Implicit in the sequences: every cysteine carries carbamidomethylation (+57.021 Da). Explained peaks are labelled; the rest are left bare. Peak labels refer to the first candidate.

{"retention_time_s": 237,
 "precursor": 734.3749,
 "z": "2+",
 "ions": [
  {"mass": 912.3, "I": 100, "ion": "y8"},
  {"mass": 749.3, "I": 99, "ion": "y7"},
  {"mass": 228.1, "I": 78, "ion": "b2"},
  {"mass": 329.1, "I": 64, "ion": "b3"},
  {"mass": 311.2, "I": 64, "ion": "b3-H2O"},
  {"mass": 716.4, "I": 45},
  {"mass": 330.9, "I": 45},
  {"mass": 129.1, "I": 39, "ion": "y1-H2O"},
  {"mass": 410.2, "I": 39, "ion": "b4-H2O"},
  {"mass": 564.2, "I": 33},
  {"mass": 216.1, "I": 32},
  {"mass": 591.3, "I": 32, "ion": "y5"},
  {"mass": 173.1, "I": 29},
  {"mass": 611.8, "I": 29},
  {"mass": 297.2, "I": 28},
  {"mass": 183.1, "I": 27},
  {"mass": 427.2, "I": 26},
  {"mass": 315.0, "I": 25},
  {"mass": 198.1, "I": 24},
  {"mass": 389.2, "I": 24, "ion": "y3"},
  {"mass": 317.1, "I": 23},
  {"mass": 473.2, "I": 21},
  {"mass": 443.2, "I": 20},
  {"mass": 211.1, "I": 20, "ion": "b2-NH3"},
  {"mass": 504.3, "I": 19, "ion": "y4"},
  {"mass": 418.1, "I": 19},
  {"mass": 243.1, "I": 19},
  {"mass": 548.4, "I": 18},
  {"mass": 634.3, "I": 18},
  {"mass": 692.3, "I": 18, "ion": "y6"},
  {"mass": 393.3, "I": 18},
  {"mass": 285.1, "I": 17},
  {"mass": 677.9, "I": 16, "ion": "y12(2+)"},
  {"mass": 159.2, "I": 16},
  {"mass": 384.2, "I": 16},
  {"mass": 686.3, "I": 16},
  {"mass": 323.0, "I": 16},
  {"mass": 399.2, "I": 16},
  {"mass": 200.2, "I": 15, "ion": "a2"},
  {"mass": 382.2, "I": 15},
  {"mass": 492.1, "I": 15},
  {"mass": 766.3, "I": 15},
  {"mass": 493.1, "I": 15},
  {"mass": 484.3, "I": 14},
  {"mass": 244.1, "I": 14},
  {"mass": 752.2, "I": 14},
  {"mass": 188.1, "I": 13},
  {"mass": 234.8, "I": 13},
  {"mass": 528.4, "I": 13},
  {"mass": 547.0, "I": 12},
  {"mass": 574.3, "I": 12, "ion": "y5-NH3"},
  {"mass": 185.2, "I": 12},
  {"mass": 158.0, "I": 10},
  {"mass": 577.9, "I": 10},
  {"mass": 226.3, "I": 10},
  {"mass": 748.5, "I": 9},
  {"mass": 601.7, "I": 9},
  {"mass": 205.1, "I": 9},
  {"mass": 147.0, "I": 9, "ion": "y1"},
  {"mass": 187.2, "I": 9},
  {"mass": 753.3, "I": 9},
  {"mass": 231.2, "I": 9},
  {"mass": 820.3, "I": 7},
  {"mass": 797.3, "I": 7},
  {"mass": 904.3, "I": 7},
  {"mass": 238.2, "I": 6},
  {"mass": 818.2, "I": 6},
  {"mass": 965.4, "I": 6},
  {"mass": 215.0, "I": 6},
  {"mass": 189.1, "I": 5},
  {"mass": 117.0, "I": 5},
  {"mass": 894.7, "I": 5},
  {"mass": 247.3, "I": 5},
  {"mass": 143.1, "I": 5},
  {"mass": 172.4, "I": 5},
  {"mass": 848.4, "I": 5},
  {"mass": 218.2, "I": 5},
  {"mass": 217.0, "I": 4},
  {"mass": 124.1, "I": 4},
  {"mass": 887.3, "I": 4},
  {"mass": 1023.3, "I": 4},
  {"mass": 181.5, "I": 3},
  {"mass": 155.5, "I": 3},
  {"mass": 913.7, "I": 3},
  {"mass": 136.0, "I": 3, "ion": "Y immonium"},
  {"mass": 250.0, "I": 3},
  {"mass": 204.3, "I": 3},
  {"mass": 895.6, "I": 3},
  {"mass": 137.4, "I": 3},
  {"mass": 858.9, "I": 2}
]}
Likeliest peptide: INTVQYGTSDNKK
Chance of being right: 0.99
Competing matches: nothing close
PTMs: none
Error: -0.9 ppm
Observed mass: 1466.735 Da
Order not fixed by the main ion series: V4-Q5, N11-K12

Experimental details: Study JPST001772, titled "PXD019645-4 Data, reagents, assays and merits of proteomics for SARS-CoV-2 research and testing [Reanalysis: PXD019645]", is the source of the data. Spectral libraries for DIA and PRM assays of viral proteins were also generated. For digestion, trypsin was used. Data acquired on Orbitrap Fusion Lumos. Fragments were measured at unit resolution, so match them within 0.5 m/z.